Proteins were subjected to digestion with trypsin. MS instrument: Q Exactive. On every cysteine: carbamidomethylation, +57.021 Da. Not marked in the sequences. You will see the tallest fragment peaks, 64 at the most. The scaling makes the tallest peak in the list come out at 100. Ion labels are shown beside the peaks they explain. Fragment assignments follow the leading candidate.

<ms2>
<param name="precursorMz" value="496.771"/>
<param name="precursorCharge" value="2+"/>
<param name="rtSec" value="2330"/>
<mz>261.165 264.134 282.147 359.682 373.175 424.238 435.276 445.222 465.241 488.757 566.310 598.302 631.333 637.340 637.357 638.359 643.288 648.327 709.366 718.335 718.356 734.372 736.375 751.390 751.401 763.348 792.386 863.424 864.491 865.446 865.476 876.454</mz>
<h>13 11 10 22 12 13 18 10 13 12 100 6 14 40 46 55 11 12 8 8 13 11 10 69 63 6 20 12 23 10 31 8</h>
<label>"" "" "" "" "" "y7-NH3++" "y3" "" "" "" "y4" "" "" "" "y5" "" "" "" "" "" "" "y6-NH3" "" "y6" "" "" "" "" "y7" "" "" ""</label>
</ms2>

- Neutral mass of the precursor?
  The value is 991.527 Da, the product of (m/z − 1.00728) and 2.

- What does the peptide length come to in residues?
  The peptide has 9 residues.

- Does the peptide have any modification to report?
  The answer is no.

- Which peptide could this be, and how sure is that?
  {"GALNAMLFR": "secure"}

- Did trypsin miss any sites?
  It has none.